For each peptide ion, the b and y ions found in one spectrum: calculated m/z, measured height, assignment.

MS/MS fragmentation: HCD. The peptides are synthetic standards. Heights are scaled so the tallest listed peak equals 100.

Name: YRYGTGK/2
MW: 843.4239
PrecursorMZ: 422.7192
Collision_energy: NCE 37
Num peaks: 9
147.113 100 y1
204.134 54 y2
305.182 7 y3
320.172 55 b2
483.235 8 b3
525.267 8 y5
540.257 36 b4
641.304 21 b5
698.326 49 b6

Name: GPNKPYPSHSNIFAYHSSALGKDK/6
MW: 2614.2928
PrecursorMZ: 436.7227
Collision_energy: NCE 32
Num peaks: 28
147.113 70 y1
155.081 41 b2
224.132 9 y4++
262.140 51 y2
269.124 8 b3
280.674 11 y5++
314.838 17 y9+++
359.708 7 y7++
369.193 11 y10+++
392.872 14 y11+++
397.219 21 b4
403.224 26 y8++
441.895 15 y12+++
447.256 100 y4
471.754 68 y9++
494.272 22 b5
553.285 51 y10++
588.804 75 y11++
590.281 29 b11++
592.301 13 y16+++
621.311 18 y17+++
631.377 17 y6
646.823 27 b12++
653.662 22 y18+++
662.338 77 y12++
718.409 25 y7
805.441 56 y8
942.500 11 y9

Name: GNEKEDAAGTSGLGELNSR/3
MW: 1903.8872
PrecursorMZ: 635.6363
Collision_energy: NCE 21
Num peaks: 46
172.072 1 b2
175.119 1 y1
262.151 3 y2
301.114 1 b3
338.175 1 y6++
372.662 1 b7++
376.194 10 y3
394.717 7 y7++
408.180 1 b8++
423.227 5 y8++
429.209 1 b4
436.691 3 b9++
466.743 10 y9++
487.215 8 b10++
489.278 15 y4
517.267 3 y10++
530.731 3 b11++
545.778 3 y11++
558.252 1 b5
559.241 10 b12++
581.297 1 y12++
615.784 16 b13++
618.321 17 y5
644.294 6 b14++
673.279 2 b6
674.329 1 y14++
675.342 100 y6
708.815 6 b15++
744.316 4 b7
765.358 3 b16++
788.426 12 y7
802.897 1 y16++
815.353 9 b8
822.379 1 b17++
845.448 25 y8
865.895 1 b18++
867.419 8 y17++
872.374 7 b9
932.480 12 y9
973.422 7 b10
1033.527 1 y10
1060.454 4 b11
1090.549 2 y11
1117.476 15 b12
1230.560 1 b13
1287.581 1 b14

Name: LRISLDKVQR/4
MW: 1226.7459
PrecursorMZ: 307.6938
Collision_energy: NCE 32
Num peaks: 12
175.119 55 y1
265.674 11 y4++
270.192 64 b2
303.178 52 y2
323.188 13 y5++
379.730 6 y6++
383.277 10 b3
402.246 100 y3
423.246 6 y7++
470.309 19 b4
530.341 45 y4
645.368 52 y5

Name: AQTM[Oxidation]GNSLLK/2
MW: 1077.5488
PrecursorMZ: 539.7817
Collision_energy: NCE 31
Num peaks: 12
147.113 36 y1
200.103 63 b2
260.197 17 y2
301.151 10 b3
373.281 3 y3
440.234 21 y8++
460.313 7 y4
504.263 2 y9++
574.356 4 y5
631.377 40 y6
778.413 30 y7
879.460 100 y8

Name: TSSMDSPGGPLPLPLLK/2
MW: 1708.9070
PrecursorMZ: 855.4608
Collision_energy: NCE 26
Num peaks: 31
147.113 8 y1
189.087 4 b2
260.197 7 y2
276.119 9 b3
373.281 2 y3
407.159 3 b4
470.334 41 y4
522.186 11 b5
551.355 20 y11++
583.418 2 y5
594.871 10 y12++
609.218 12 b6
680.471 33 y6
706.271 1 b7
717.905 4 y14++
761.421 5 y15++
763.293 1 b8
793.555 1 y7
820.314 6 b9
890.607 15 y8
947.629 10 y9
1004.650 12 y10
1030.451 7 b11
1101.703 100 y11
1188.735 24 y12
1240.588 11 b13
1303.762 19 y13
1434.802 4 y14
1450.725 2 b15
1521.834 2 y15
1563.809 2 b16

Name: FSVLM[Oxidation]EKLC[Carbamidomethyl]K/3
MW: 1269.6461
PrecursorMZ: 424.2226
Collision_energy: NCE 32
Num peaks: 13
147.113 47 y1
235.108 20 b2
307.143 47 y2
334.176 1 b3
412.704 40 y6++
420.228 31 y3
469.246 100 y7++
518.780 21 y8++
548.323 27 y4
562.296 31 y9++
677.365 50 y5
824.400 48 y6
937.485 38 y7

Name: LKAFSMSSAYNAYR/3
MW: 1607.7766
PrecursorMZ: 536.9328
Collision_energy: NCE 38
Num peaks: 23
175.119 36 y1
242.186 8 b2
313.223 4 b3
338.182 20 y2
339.686 1 b6++
343.666 2 y5++
409.219 44 y3
460.292 2 b4
462.236 6 b9++
523.262 100 y4
547.324 7 b5
575.253 2 y10++
636.308 1 b12++
678.364 5 b6
686.326 79 y5
757.363 27 y6
765.396 2 b7
844.395 20 y7
852.428 3 b8
923.466 3 b9
931.427 15 y8
1062.467 1 y9
1149.499 1 y10

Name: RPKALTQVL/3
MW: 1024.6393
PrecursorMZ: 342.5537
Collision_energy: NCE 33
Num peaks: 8
132.102 100 y1
254.161 20 b2
283.692 6 b5++
382.256 15 b3
453.293 30 b4
566.377 26 b5
667.425 6 b6
795.484 13 b7

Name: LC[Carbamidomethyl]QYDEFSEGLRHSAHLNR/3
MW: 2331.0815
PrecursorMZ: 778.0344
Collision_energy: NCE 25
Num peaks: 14
175.119 4 y1
274.122 45 b2
402.181 14 b3
580.823 15 y10++
645.345 7 y11++
688.861 6 y12++
762.395 18 y13++
826.916 28 y14++
884.430 42 y15++
965.961 93 y16++
1022.471 24 b17++
1029.991 100 y17++
1079.492 5 b18++
1110.006 11 y18++

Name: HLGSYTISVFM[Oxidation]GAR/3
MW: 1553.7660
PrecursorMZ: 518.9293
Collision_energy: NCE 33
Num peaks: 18
175.119 30 y1
251.150 30 b2
299.144 16 y5++
303.178 22 y3
330.161 7 b6++
392.195 6 y7++
395.204 9 b4
430.219 12 b8++
450.213 24 y4
558.267 34 b5
597.281 100 y5
659.315 60 b6
696.350 27 y6
772.399 13 b7
783.382 74 y7
859.431 13 b8
896.466 7 y8
958.499 6 b9